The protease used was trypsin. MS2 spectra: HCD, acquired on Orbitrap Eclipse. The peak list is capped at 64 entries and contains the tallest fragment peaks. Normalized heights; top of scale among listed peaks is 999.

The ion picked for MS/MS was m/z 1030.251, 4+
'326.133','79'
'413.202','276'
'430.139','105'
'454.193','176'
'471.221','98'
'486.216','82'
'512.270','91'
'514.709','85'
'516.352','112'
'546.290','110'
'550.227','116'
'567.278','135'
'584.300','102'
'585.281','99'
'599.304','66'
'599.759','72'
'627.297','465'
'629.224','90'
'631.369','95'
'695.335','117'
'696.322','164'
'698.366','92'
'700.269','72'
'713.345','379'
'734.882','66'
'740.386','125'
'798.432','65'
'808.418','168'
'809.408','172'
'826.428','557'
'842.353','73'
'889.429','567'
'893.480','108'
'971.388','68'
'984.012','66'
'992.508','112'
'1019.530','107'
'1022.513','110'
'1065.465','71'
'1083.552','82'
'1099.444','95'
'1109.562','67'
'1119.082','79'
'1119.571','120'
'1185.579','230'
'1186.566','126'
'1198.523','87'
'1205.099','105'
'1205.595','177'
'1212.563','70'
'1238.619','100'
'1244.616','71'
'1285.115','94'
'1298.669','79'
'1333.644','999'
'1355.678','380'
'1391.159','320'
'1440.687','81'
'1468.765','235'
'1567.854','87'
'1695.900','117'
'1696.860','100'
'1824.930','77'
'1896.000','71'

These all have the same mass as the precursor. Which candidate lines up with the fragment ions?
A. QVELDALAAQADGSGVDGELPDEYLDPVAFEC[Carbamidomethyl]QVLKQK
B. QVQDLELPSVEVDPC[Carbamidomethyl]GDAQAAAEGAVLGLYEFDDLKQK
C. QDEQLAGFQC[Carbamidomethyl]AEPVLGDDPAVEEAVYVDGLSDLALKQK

QVQDLELPSVEVDPC[Carbamidomethyl]GDAQAAAEGAVLGLYEFDDLKQK, candidate B.

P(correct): 0.99
Peak labels: {"516.352": "y4", "631.369": "y5", "893.480": "y7", "1022.513": "y8", "1185.579": "y9", "1298.669": "y10", "1355.678": "y11", "1468.765": "y12", "734.882": "y12^2", "1567.854": "y13", "1695.900": "y15", "1824.930": "y16", "1896.000": "y17", "984.012": "y18^2", "1019.530": "y19^2", "1083.552": "y20^2", "1119.082": "y21^2", "1205.099": "y23^2", "1285.115": "y24^2", "1333.644": "y25^2", "889.429": "y25^3", "1391.159": "y26^2", "1440.687": "y27^2", "471.221": "b4", "584.300": "b5", "713.345": "b6", "826.428": "b7", "1109.562": "b10", "1238.619": "b11", "454.193": "b4-NH3", "567.278": "b5-NH3", "695.335": "b6-H2O", "696.322": "b6-NH3", "808.418": "b7-H2O", "809.408": "b7-NH3", "992.508": "b9-H2O", "798.432": "a7", "413.202": "internal PSVE", "430.139": "internal DPC[Carbamidomethyl]G", "486.216": "internal QDLE", "512.270": "internal PSVEV", "627.297": "internal PSVEVD", "1205.595": "y23^2 iso1"}